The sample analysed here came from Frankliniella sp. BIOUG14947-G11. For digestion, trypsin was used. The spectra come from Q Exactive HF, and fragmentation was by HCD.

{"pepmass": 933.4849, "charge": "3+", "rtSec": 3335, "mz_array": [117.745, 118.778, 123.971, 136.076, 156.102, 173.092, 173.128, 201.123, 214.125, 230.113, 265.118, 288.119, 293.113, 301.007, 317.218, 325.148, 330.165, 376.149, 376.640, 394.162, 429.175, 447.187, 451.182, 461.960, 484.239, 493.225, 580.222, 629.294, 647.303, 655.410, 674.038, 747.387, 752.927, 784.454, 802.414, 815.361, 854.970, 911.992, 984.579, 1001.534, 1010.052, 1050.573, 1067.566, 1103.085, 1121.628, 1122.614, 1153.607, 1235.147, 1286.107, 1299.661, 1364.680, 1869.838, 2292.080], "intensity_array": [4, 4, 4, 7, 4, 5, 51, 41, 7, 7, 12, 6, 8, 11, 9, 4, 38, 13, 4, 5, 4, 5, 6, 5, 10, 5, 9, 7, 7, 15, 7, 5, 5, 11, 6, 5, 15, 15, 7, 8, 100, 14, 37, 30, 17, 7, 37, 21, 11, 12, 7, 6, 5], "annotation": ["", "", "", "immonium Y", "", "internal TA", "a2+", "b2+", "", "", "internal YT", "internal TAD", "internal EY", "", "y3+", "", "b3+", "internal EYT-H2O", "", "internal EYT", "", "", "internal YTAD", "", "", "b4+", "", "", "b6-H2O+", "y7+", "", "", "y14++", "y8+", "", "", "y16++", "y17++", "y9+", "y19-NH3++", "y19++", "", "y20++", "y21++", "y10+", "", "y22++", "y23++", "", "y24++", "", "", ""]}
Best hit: TVEYTADPVNGFNAVVHK(+72.02)EPAAVAVK
Assignment confidence: probable, 90%
Next best: none close
PTMs: lactylation on K18; Theoretical neutral mass: 2797.4287 Da; Explained intensity: 77%; Backbone bonds with an ion: 14 of 25; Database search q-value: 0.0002; Observed mass: 2797.433 Da; Order taken from the database: T1-V2, P8-V9, G11-F12, N13-V16, P20-V23, A24-K26